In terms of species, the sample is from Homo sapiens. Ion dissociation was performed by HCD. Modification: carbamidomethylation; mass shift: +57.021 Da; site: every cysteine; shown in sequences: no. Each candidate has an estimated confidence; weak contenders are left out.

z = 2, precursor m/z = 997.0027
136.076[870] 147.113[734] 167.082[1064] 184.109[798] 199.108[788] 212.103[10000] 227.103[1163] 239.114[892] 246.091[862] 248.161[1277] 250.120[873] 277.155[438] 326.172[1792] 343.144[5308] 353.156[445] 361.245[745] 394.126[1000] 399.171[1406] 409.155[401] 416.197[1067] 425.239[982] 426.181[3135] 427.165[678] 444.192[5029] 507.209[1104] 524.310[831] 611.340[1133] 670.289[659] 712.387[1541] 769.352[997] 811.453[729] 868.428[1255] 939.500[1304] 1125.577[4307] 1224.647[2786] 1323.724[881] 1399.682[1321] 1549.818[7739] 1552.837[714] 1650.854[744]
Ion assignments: 147.11 y1 +K | 248.16 y2 +T | 361.25 y3 +L | 524.31 y4 +Y | 611.34 y5 +S | 712.39 y6 +T | 811.45 y7 +V | 1125.58 y10 +GEQ | 1224.65 y11 +V | 1323.72 y12 +V | 1549.82 y14 +PE | 1650.85 y15 +T | 212.10 b2 +PN | 343.14 b3 +M | 444.19 b4 +T | 670.29 b6 +PE | 769.35 b7 +V | 868.43 b8 +V | 426.18 b4-18 | 427.17 b4-17 | 184.11 a2 | 416.20 a4 | 199.11 internal TP | 227.10 internal PE | 246.09 internal NM | 277.16 internal YL | 326.17 internal PEV | 425.24 internal PEVV | 136.08 immonium Y
Likeliest peptide: PNMTPEVVGEQVTSYLTK, probability 99%
Modifications: none
Chemical formula: C87H141N21O30S
Calculated mass: 1991.9874 Da
Precursor mass error: +1.7 ppm
Explained intensity: 85%
Bond coverage: 13 of 17
From protein: Cytosolic non-specific dipeptidase (CNDP2, Q96KP4)
Protein positions: 346-363
Taxon: Homo sapiens
Observed mass: 1991.991 Da
Order not shown by the fragments: P1-N2, P5-E6, G9-Q11